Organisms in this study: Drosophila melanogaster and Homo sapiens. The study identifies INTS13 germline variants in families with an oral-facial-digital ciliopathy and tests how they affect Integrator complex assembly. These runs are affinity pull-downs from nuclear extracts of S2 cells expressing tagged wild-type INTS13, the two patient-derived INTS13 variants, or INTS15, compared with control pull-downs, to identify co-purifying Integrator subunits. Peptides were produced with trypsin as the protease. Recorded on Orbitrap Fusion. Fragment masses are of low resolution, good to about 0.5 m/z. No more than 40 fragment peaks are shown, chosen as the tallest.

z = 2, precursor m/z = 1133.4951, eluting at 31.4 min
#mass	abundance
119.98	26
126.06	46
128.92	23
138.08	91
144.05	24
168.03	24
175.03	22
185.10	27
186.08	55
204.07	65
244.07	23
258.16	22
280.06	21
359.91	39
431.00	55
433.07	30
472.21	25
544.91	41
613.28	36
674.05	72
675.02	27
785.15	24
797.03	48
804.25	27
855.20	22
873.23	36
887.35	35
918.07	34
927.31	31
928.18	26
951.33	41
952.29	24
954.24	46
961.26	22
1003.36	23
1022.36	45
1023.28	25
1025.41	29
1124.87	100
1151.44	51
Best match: C[Pyro-carbamidomethyl]TDANEKAELEAFLEEEER
ID confidence: 70%
Alternative assignments: something unlisted [30%]
Explained peaks: imm F = 119.98; y1 = 175.03; b3 = 359.91; b4 = 431.00; y3 = 433.07; b5 = 544.91; b6 = 674.05; b6 isotope = 675.02; b7-NH3 = 785.15; y13²⁺ = 797.03; y6 = 804.25; b8-H2O = 855.20; b8 = 873.23; y7 = 951.33; y7 isotope = 952.29; y16²⁺ = 954.24; y8 = 1022.36; y8 isotope = 1023.28; parent-H2O²⁺ = 1124.87; y9 = 1151.44